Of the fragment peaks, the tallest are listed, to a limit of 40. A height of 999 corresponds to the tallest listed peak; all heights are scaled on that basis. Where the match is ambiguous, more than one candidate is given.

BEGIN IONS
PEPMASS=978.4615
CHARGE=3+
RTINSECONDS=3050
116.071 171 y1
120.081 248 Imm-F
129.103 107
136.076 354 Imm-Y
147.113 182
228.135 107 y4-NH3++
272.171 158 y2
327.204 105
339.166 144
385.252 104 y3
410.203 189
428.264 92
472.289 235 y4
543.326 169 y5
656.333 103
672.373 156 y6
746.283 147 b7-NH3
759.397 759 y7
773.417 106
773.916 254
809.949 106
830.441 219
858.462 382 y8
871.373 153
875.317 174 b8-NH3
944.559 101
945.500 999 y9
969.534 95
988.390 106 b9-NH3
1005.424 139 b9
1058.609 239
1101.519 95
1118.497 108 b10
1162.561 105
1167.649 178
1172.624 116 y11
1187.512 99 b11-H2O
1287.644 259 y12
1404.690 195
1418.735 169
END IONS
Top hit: GYNQDNAEIISFYMDNLSVSEASLRP
Reliability: near certain
Modified residues: none
Theoretical neutral mass: 2932.3549 Da
Cleavages seen: 13 of 25
Neutral mass: 2932.363 Da
Residues whose order the peaks leave open: G1-I9, S11-M14, N16-L17

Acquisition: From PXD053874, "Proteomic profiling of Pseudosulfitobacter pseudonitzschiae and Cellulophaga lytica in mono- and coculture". Species listed for the study: Cellulophaga lytica and Pseudosulfitobacter pseudonitzschiae. Sample details: material: cells from agar colonies; medium: RMAR agar (1.2% agar). The protease here was trypsin. Fragmentation by HCD; spectra measured on Orbitrap Exploris 480.